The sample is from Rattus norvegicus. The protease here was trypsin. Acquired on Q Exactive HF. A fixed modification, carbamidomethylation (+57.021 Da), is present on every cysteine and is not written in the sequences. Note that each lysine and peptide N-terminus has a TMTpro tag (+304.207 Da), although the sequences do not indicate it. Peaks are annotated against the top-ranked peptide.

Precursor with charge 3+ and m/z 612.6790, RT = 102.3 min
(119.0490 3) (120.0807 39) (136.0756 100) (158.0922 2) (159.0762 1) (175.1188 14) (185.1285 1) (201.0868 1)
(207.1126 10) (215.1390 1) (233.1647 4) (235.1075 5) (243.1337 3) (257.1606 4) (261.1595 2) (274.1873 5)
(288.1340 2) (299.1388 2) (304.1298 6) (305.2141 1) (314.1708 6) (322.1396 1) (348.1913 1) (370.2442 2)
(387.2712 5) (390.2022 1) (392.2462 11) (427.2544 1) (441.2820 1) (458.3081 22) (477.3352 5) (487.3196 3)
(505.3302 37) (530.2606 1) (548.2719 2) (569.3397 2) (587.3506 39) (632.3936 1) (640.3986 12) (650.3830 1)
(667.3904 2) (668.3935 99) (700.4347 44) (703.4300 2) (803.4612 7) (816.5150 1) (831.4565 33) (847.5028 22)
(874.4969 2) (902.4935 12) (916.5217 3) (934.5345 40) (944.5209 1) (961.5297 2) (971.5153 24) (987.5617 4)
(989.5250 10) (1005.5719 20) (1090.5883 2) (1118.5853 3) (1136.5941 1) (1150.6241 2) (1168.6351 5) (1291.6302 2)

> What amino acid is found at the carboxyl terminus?
Arginine, symbol R.

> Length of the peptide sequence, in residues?
Peptide length = 13 residues.

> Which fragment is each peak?
175.1188 y1, 274.1873 y2, 387.2712 y3, 458.3081 y4, 587.3506 y5, 700.4347 y6, 847.5028 y7, 934.5345 y8, 1005.5719 y9, 1168.6351 y10, 392.2462 b1, 505.3302 b2, 668.3935 b3, 831.4565 b4, 902.4935 b5, 989.5250 b6, 1136.5941 b7, 158.0922 y1-NH3, 257.1606 y2-NH3, 370.2442 y3-NH3, 441.2820 y4-NH3, 569.3397 y5-H2O, 916.5217 y8-H2O, 987.5617 y9-H2O, 1150.6241 y10-H2O, 487.3196 b2-H2O, 650.3830 b3-H2O, 971.5153 b6-H2O, 1118.5853 b7-H2O, 477.3352 a2, 640.3986 a3, 803.4612 a4, 874.4969 a5, 961.5297 a6, 159.0762 int(AS), 185.1285 int(AL), 201.0868 int(EA), 207.1126 int(YA-CO), 215.1390 int(LE-CO), 233.1647 int(FL-CO), 235.1075 int(YA), 243.1337 int(LE), 261.1595 int(FL), 304.1298 int(YAS-H2O), 314.1708 int(LEA), 322.1396 int(YAS), 348.1913 int(SFL), 390.2022 int(FLE), 427.2544 int(LEAL), 120.0807 immonium F, 136.0756 immonium Y, 305.2141 whole tag

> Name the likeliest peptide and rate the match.
SLYYASFLEALVR 0.99

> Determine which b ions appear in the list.
b1, b2, b3, b4, b5, b6 and b7.

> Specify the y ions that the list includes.
y1, y2, y3, y4, y5, y6, y7, y8, y9 and y10.